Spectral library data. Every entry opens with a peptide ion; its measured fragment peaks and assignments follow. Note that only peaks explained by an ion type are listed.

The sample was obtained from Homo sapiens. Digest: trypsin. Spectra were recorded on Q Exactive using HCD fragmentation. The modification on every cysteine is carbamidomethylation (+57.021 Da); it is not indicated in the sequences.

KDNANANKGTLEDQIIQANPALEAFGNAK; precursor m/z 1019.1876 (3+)
BEGIN PEAKS
1612.792 6.8 <b15>
1444.760 25.8 <y14+i>
1443.759 22.8 <y14>
1371.650 6.5 <b13>
1331.678 28.4 <y13+i>
1330.675 26.7 <y13>
1313.650 16.3 <y13-17>
1256.623 6.7 <b12>
1202.615 41.2 <y12>
1131.578 42.4 <y11>
1127.578 6.6 <b11>
1017.535 100.0 <y10>
1014.500 8.1 <b10>
1000.510 9.1 <y10-17>
999.519 5.9 <y10-18>
963.491 12.6 <b18(2+)+i>
962.988 6.1 <b18(2+)>
954.482 5.8 <b18-17(2+)>
927.971 16.0 <b17(2+)+i>
927.470 10.7 <b17(2+)>
920.482 10.3 <y9>
918.962 5.5 <b17-17(2+)>
863.942 21.6 <b16(2+)+i>
863.441 16.1 <b16(2+)>
856.426 12.9 <b8>
854.933 8.1 <b16-17(2+)>
849.445 23.4 <y8>
807.400 38.5 <b15(2+)+i>
806.898 29.5 <b15(2+)>
798.391 17.1 <b15-17(2+)>
797.894 9.1 <b15-18(2+)>
750.357 26.5 <b14(2+)>
741.848 15.5 <b14-17(2+)>
741.351 8.9 <b14-18(2+)>
736.361 26.8 <y7>
728.330 10.2 <b7>
686.328 15.8 <b13(2+)>
628.815 6.7 <b12(2+)>
614.287 11.0 <b6>
607.319 27.0 <y6>
543.251 6.1 <b5>
536.282 20.8 <y5>
526.225 7.2 <b5-17>
509.272 7.5 <y10(2+)>
429.209 6.3 <b4>
389.214 17.9 <y4>
357.177 5.6 <int(DQI)>
314.145 5.5 <int(QAN)>
244.093 10.7 <int(DQ)>
242.150 12.3 <int(QI)>
147.113 5.4 <y1>
129.102 17.7 <y1-18>
101.071 5.3 <immonium Q>
END PEAKS
Estimated probability: 0.99

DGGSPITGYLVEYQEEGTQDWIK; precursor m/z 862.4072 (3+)
BEGIN PEAKS
1525.671 17.4 <y12>
1396.635 20.8 <y11>
1233.573 19.9 <y10>
1216.548 24.2 <y10-17>
1189.572 19.7 <b12>
1171.564 10.1 <b12-18>
1105.518 81.2 <y9>
1087.502 16.8 <y9-18>
1060.530 14.5 <b11>
976.472 58.1 <y8>
961.461 22.6 <b10>
958.462 14.3 <y8-18>
943.452 14.3 <b10-18>
847.430 72.9 <y7>
830.363 17.5 <b9-18>
790.408 16.3 <y6>
689.359 16.3 <y5>
645.362 19.1 <int(PITGYL)>
628.291 10.2 <b7>
608.283 12.2 <y10-18(2+)>
561.303 30.9 <y4>
532.275 14.1 <int(PITGY)>
446.275 25.0 <y3>
421.171 11.5 <int(EYQ)>
403.161 12.0 <int(EYQ-18)>
322.140 11.8 <int(TGY)>
317.109 20.6 <b4>
312.192 11.9 <int(PIT)>
299.098 11.2 <b4-18>
292.129 27.7 <int(YQ)>
289.114 9.7 <a4>
260.197 19.3 <y2>
258.108 13.8 <int(QE)>
230.077 33.6 <b3>
229.118 9.6 <int(VE)>
211.144 9.6 <int(PI)>
183.149 19.3 <int(PI-28)>
173.056 19.8 <b2>
147.113 37.2 <y1>
136.076 100.0 <immonium Y>
130.086 17.3 <y1-17>
129.102 13.6 <y1-18>
102.055 15.1 <immonium E>
101.071 12.1 <immonium Q>
END PEAKS
Estimated probability: 0.99